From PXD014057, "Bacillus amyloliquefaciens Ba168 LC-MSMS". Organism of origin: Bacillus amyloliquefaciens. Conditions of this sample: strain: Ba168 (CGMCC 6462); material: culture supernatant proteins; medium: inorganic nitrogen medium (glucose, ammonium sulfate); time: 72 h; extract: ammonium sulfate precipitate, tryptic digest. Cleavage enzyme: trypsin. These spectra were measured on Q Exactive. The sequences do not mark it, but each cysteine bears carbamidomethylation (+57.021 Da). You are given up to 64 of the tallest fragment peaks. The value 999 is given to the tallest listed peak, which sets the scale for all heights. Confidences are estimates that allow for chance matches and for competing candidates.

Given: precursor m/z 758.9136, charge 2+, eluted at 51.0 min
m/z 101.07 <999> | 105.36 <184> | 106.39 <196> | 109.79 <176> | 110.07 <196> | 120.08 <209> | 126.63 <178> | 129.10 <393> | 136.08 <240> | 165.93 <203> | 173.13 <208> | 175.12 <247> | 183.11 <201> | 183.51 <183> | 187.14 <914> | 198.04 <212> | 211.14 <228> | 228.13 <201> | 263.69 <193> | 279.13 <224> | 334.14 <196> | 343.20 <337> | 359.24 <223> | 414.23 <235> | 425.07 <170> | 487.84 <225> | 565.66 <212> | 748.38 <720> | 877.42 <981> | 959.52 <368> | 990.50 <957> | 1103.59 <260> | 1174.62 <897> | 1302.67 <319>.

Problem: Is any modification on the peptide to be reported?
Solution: Negative.

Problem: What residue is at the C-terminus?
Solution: Residue: arginine (R).

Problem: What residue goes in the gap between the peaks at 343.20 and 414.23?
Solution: Observed difference: 71.03. Matching residue: alanine (A). Residue mass: 71.04.

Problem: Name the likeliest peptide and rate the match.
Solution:
1) TLQALIEHHDALR (very high)

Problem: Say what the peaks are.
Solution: [(101.07, "imm Q"), (110.07, "imm H"), (175.12, "y1"), (187.14, "a2"), (343.20, "b3"), (359.24, "y3"), (414.23, "b4"), (748.38, "y6"), (877.42, "y7"), (990.50, "y8"), (1103.59, "y9"), (1174.62, "y10"), (1302.67, "y11")]

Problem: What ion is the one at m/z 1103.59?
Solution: Peak at m/z 1103.59, assigned y9: the last 9 residues (LIEHHDALR), charge 1+.

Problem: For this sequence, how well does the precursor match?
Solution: Calculation gives m/z 758.9152, hence an error of -2.1 ppm.

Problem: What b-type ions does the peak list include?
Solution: b3 and b4.